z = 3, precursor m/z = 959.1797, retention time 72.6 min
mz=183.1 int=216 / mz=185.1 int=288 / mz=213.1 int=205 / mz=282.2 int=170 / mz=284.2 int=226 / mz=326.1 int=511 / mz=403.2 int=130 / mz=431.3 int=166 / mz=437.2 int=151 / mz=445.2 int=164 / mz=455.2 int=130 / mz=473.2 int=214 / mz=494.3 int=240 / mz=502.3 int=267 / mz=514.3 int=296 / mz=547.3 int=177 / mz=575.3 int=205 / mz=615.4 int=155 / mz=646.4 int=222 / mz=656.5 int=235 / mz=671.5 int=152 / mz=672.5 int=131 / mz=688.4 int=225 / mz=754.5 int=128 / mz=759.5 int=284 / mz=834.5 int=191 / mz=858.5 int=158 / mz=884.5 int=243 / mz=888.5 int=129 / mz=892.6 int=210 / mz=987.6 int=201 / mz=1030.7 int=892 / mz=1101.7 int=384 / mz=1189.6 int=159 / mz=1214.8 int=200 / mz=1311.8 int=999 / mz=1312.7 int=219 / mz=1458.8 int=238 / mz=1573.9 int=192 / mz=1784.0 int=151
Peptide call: IVAFADAAVEPIDFPIAPVYAASM[+57.0215]VLK - 0.35
Measured neutral mass: 2874.517 Da
Assigned peaks: 213.1 = b2+; 284.2 = b3+; 431.3 = b4+; 494.3 = b10++; 502.3 = b5+; 547.3 = y4+; 688.4 = b7+; 759.5 = b8+; 858.5 = b9+; 987.6 = b10+; 1189.6 = y11-NH3+

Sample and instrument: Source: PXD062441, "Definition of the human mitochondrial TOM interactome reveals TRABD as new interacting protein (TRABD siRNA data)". Organism: Homo sapiens. Sample details: strain: HEK293 Flp-In T-REx; material: whole cell lysate; medium: SILAC DMEM high glucose with 10% dialyzed FBS; time: 72 h after siRNA transfection; silac mix: TRABD siRNA versus non-targeting siRNA. Cleaved with trypsin. Instrument and fragmentation method: Orbitrap Ascend, HCD. MS2 resolution: low (0.5 m/z tolerance).